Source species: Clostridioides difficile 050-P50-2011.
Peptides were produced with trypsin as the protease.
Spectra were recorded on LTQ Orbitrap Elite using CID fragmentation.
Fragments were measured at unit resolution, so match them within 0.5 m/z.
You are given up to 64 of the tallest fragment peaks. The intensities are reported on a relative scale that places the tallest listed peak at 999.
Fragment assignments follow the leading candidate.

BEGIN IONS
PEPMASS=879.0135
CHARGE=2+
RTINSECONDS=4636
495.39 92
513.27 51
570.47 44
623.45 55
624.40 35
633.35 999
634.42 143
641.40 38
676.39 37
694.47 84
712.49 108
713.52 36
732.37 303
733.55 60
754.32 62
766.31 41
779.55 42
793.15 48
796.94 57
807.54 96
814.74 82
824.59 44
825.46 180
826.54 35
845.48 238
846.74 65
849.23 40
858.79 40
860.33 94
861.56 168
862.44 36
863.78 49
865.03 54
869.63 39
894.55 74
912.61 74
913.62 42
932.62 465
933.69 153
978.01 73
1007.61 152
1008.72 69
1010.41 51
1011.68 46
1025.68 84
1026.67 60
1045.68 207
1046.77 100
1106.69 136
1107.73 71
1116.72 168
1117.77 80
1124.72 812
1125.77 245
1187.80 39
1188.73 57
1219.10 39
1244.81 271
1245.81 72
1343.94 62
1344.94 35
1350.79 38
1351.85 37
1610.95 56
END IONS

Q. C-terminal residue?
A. K (lysine).

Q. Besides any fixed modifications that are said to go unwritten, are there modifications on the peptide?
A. Nope.

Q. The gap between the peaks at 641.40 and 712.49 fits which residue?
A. The observed gap, 71.09, agrees with the residue mass of alanine (A), 71.04.

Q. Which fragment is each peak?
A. y5 at 633.35, b13 at 1124.72, y8 at 932.62, y6 at 732.37, y12 at 1244.81, b13 13C at 1125.77, y7 at 845.48, y9 at 1045.68, b10 at 825.46, y10 at 1116.72, y8 13C at 933.69, b12-H2O at 1007.61, y5 13C at 634.42, b13-H2O at 1106.69, b9 at 712.49, y9 13C at 1046.77, b10-H2O at 807.54, b6-H2O at 495.39, b9-H2O at 694.47, b12 at 1025.68, y10 13C at 1117.77, b11 at 912.61, b11-H2O at 894.55, y12 13C at 1245.81, b12-H2O 13C at 1008.72, y13 at 1343.94, y6 13C at 733.55, b12 13C at 1026.67, b17 at 1610.95, b8-H2O at 623.45, b6 at 513.27, y16++ at 793.15, b7 at 570.47, b11 13C at 913.62, y11 at 1187.80, b8 at 641.40, b15 at 1350.79, b15 13C at 1351.85, b9 13C at 713.52, y13 13C at 1344.94, b10 13C at 826.54

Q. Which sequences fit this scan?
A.
- TALGAVGAAISLVPEFIK (prob. 99%)